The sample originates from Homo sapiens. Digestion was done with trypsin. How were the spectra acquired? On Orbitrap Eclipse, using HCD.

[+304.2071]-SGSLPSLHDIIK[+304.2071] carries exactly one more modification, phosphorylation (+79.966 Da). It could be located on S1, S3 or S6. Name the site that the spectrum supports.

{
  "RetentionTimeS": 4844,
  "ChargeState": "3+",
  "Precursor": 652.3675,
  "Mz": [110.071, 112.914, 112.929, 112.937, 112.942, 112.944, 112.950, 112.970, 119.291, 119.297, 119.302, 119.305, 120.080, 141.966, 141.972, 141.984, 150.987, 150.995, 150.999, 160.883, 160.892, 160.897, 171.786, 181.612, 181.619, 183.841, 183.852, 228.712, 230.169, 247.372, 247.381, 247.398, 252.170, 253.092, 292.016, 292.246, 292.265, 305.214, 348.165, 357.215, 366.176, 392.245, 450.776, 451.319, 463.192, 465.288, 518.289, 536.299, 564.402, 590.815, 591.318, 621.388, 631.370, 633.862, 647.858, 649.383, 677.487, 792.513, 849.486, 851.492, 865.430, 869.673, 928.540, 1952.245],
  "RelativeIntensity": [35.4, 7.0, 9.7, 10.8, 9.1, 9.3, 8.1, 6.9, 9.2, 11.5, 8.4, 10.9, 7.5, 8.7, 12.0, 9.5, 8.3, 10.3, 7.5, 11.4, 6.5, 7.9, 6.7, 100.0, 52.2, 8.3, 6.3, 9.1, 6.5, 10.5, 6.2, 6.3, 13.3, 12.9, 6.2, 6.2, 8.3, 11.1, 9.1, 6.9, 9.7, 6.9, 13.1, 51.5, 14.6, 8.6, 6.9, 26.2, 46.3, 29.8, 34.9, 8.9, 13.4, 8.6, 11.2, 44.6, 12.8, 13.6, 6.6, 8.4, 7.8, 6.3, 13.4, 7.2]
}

Position of the modification: S6. Written out: [+304.2071]-SGSLPS[+79.9663]LHDIIK[+304.2071]. The fragment evidence, b3 at 536.299 and b4 at 649.383, agrees with S6 but not with S3. The ion evidence from b1 at 392.245, b3 at 536.299 and b4 at 649.383 matches a modified S6 and not a modification on S1.

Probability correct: 99%
Fragment annotation:
mz,ion
110.071,immonium H
305.214,whole tag
366.176,LHD internal
392.245,b1
451.319,y1
465.288,y5^2
518.289,b3-H2O
536.299,b3
564.402,y2
590.815,b9-H3PO4^2
591.318,b9-H3PO4^2 isotope
621.388,a4
631.370,b4-H2O
649.383,b4
677.487,y3
792.513,y4
928.540,b7-H3PO4